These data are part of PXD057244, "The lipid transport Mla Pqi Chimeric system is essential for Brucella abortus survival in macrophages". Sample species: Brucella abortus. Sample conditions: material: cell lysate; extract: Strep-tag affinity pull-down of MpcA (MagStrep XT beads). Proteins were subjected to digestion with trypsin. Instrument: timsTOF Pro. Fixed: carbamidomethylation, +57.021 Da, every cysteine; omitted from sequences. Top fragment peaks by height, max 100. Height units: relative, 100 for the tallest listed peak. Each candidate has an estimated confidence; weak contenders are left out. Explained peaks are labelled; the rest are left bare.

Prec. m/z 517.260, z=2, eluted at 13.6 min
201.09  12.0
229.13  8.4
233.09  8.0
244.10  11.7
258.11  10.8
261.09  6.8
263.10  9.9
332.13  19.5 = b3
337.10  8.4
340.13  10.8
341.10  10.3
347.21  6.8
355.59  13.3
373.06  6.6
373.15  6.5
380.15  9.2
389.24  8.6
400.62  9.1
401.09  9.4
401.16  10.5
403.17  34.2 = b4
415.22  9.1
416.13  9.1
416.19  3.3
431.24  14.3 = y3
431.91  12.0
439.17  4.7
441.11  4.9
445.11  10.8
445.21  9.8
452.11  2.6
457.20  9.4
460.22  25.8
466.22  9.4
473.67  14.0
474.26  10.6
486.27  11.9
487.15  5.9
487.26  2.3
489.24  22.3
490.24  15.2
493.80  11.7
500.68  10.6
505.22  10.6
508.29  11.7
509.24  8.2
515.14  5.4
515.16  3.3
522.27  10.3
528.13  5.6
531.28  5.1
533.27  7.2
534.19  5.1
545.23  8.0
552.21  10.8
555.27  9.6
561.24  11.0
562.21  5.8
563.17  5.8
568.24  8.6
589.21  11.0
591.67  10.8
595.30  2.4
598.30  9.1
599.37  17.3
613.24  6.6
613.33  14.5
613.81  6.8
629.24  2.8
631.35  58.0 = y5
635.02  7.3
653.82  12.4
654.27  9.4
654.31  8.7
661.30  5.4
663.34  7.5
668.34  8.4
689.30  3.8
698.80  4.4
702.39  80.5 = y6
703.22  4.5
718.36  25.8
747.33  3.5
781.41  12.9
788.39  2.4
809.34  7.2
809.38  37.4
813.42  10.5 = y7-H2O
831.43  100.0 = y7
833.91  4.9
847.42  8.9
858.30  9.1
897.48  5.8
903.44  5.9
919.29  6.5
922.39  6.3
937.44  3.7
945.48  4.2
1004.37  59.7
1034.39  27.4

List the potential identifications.
AMEAISQQR
Reliability: 99%
Other contenders: none close

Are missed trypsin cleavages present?
Zero missed sites.

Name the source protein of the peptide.
Dienelactone hydrolase domain protein (BruAb1_0061, Q57FV5), residues 156 to 164.

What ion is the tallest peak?
Ion y7 is the peak at m/z 831.43: the last 7 residues (EAISQQR), charge 1+.